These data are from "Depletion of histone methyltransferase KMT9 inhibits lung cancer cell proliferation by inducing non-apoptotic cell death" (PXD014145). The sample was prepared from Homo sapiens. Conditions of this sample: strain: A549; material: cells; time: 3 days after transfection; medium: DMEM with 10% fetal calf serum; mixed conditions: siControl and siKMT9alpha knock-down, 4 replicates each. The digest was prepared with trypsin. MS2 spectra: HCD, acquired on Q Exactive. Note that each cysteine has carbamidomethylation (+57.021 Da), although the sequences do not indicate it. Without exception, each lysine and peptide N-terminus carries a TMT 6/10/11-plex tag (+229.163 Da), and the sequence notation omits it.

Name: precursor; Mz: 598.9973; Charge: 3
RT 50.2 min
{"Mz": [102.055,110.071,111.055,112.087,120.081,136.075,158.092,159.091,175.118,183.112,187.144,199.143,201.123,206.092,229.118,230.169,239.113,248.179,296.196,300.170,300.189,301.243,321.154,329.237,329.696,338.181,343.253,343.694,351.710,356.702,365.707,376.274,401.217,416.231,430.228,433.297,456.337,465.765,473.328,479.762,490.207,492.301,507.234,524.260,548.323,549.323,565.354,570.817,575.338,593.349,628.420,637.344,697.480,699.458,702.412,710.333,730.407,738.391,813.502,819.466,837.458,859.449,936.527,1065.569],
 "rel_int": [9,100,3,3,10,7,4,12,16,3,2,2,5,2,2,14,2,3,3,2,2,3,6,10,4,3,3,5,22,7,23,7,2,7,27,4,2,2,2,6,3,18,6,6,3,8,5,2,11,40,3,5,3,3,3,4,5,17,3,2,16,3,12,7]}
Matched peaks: y1 +R (175.118), y2 +Y (338.181), y3 +W (524.260), y4 +L (637.344), y5 +T (738.391), y6 +V (837.458), y7 +V (936.527), y8 +E (1065.569), b1 +V (329.237), b2 +Y (492.301), b3 +T (593.349), b4 +H (730.407), b4++ (365.707), b5 +E (859.449), b5++ (430.228), b6++ +V (479.762), y1-NH3 (158.092), y2-NH3 (321.154), y3-NH3 (507.234), b3-H2O (575.338), b4-H2O++ (356.702), b8-H2O++ (570.817), a1 (301.243), a3 (565.354), a4 (702.412), internal-VT-H2O (183.112), internal-VV (199.143), internal-VT (201.123), internal-EV (229.118), internal-TH (239.113), internal-LW (300.170), internal-VVT (300.189), internal-TLW (401.217), imm. E (102.055), imm. H (110.071), imm. R-NH3 (112.087), imm. Y (136.075), imm. W (159.091), intact tag (230.169)
Potential peptides:
1. VYTHEVVTLWYR - very high, 99%
Mods: only the fixed ones; Monoisotopic mass: 1793.9667 Da; Mass error: +1.9 ppm; Cleavages seen: 11 of 11; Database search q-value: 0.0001; Protein: Cyclin-dependent kinase 1 (CDK1, P06493); Protein positions: 159-170; Species: Homo sapiens